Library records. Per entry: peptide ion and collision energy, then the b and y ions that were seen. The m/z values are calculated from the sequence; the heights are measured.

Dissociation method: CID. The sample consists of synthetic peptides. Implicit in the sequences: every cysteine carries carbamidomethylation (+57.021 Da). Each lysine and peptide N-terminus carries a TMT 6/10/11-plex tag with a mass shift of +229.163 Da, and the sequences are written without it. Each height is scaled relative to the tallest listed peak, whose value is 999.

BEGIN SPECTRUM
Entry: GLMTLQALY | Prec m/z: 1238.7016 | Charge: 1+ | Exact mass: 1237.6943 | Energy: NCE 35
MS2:
400.276=20 <b2>
531.316=70 <b3>
632.364=120 <b4>
745.448=200 <b5>
873.507=470 <b6>
944.544=749 <b7>
1057.628=999 <b8>
END SPECTRUM

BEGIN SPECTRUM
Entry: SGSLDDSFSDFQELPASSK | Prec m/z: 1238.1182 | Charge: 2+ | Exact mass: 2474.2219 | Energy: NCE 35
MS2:
374.224=10 <b2>
376.276=50 <y1>
461.256=40 <b3>
463.308=100 <y2>
550.340=150 <y3>
574.340=40 <b4>
621.377=30 <y4>
689.367=360 <b5>
718.430=999 <y5>
719.375=190 <y11++>
804.394=709 <b6>
831.514=320 <y6>
891.426=90 <b7>
960.556=130 <y7>
1038.494=110 <b8>
1088.615=80 <y8>
1125.526=70 <b9>
1240.553=70 <b10>
1350.710=70 <y10>
1387.621=100 <b11>
1437.742=100 <y11>
1515.680=130 <b12>
1584.811=50 <y12>
1644.723=330 <b13>
1671.843=450 <y13>
1757.807=579 <b14>
1786.870=220 <y14>
1854.859=10 <b15>
1901.897=40 <y15>
1925.897=50 <b16>
END SPECTRUM

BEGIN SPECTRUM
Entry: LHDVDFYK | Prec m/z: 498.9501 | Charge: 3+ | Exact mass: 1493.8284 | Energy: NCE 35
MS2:
240.660=30 <b2++>
270.173=20 <y2++>
298.174=300 <b3++>
343.254=50 <b1>
347.708=320 <b4++>
376.276=380 <y1>
401.221=10 <y4++>
405.221=999 <b5++>
450.755=20 <y5++>
478.756=400 <b6++>
480.313=40 <b2>
539.339=529 <y2>
560.287=170 <b7++>
595.340=80 <b3>
686.407=200 <y3>
694.409=40 <b4>
801.434=230 <y4>
809.435=80 <b5>
956.504=30 <b6>
END SPECTRUM

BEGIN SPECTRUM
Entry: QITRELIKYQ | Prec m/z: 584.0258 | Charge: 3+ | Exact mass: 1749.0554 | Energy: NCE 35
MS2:
310.140=250 <y2>
358.229=399 <b1>
364.734=549 <b4++>
429.256=450 <b5++>
447.287=100 <y5++>
471.313=749 <b2>
485.798=300 <b6++>
511.808=200 <y6++>
572.361=549 <b3>
589.858=50 <y7++>
640.382=300 <y8++>
667.398=949 <y3>
696.924=999 <y9++>
720.969=300 <b8++>
780.482=699 <y4>
802.500=250 <b9++>
893.566=350 <y5>
970.588=50 <b6>
1022.608=250 <y6>
1083.672=200 <b7>
END SPECTRUM

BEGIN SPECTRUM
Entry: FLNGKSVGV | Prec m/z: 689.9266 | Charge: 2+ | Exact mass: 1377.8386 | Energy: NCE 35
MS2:
377.239=260 <b1>
490.323=170 <b2>
509.826=300 <b5++>
553.342=470 <b6++>
602.876=999 <b7++>
604.366=170 <b3>
631.387=340 <b8++>
661.387=50 <b4>
718.466=40 <y5>
775.488=170 <y6>
889.530=300 <y7>
1002.615=300 <y8>
1018.645=20 <b5>
1105.677=20 <b6>
1204.745=50 <b7>
END SPECTRUM

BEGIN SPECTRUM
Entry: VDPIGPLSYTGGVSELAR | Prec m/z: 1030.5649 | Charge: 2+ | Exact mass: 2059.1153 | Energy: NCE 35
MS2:
329.239=40 <b1>
359.240=20 <y3>
444.266=679 <b2>
445.241=60 <y9++>
541.318=30 <b3>
575.315=20 <y5>
626.830=10 <y12++>
654.402=100 <b4>
711.424=70 <b5>
731.405=10 <y7>
788.426=30 <y8>
808.936=20 <y16++>
866.449=20 <y17++>
889.474=50 <y9>
921.561=40 <b7>
1008.593=60 <b8>
1052.537=40 <y10>
1139.569=50 <y11>
1171.656=30 <b9>
1272.704=20 <b10>
1349.706=110 <y13>
1406.727=200 <y14>
1485.815=30 <b13>
1519.812=10 <y15>
1572.847=10 <b14>
1616.864=999 <y16>
1701.890=20 <b15>
1731.891=90 <y17>
1886.011=10 <b17>
END SPECTRUM